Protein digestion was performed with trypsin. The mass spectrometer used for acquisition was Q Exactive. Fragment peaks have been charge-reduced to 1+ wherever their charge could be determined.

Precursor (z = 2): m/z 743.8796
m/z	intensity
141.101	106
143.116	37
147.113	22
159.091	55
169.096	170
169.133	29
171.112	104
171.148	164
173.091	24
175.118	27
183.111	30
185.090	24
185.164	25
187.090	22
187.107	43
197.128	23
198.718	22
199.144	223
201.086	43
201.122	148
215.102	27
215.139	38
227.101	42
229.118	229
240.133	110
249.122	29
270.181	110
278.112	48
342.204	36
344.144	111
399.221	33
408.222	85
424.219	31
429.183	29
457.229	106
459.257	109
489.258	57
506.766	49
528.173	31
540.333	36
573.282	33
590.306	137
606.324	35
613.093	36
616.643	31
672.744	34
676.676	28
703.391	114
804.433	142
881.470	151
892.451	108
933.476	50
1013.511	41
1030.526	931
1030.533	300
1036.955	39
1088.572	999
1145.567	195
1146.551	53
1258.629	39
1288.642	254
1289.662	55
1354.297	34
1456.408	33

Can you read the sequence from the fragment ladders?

The neutral mass of the precursor (m/z 743.8796, 2+) is 1485.745 Da.

The y ions, taken from the C-terminus, build up from water plus a proton (19.018):
y1 175.118: +156.100 = R
y3 489.258: +314.140 = a gap consistent with Q + W
y4 590.306: +101.048 = T
y5 703.391: +113.085 = L/I
y6 804.433: +101.042 = T
y7 933.476: +129.043 = E
y8 1030.533: +97.057 = P
y9 1145.567: +115.034 = D
From: last y ion; to: whole peptide (MH+); difference: 341.18 = a gap (residues unknown)

For the b series, read from the N-terminus and start from a proton (1.007):
b2 229.118: +228.111 = a gap consistent with D + L/I, or E + V, or M + P
b3 342.204: +113.086 = L/I
b4 457.229: +115.025 = D

Reading, N- to C-terminus: <gap 228.111>LDPETLT<gap 314.140>R (unresolved stretches are given as masses). Any L could be I.

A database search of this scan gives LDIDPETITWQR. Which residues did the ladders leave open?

228.111: LD, 228.111 by calculation
314.140: WQ, 314.138 by calculation
The whole peptide comes to 1485.746 Da, against 1485.745 measured.

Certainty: 99%
Annotation: 159.091 imm(W) | 175.118 y1 | 201.122 a2 | 229.118 b2 | 342.204 b3 | 344.144 internal DID | 457.229 b4 | 489.258 y3 | 506.766 y8-18^2+ | 573.282 y9^2+ | 590.306 y4 | 703.391 y5 | 804.433 y6 | 933.476 y7 | 1013.511 y8-17 | 1030.533 y8 | 1145.567 y9 | 1258.629 y10